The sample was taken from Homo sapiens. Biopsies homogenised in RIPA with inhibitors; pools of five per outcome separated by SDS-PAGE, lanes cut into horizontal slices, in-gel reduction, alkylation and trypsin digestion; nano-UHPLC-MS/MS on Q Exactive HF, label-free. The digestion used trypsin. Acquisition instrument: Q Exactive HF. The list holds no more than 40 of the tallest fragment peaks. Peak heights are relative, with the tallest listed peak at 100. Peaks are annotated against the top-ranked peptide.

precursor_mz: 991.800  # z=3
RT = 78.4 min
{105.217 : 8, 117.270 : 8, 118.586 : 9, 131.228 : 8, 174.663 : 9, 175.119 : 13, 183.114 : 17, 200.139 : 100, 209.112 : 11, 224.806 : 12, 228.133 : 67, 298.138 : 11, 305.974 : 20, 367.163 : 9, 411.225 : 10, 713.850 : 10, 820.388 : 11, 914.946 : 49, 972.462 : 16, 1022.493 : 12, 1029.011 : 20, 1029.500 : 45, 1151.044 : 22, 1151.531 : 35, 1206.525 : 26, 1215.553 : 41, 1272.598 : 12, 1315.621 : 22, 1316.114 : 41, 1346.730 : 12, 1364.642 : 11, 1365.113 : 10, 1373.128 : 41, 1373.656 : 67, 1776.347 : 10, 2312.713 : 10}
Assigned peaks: y1 = 175.119 | a2 = 200.139 | b2 = 228.133 | y7 = 820.388 | y15²⁺ = 914.946 | y16²⁺ = 972.462 | y9 = 1022.493 | y17²⁺ = 1029.011 | y19²⁺ = 1151.044 | y10-H2O = 1151.531 | y20²⁺ = 1215.553 | y22²⁺ = 1315.621 | y22²⁺ iso1 = 1316.114 | y23-NH3²⁺ = 1364.642 | y23²⁺ = 1373.128
Assignment: NLDSLEEDLDFLRDQFTTTEVNMAR at M+1 [0.40]
Measured neutral mass: 2972.378 Da (M+1 peak)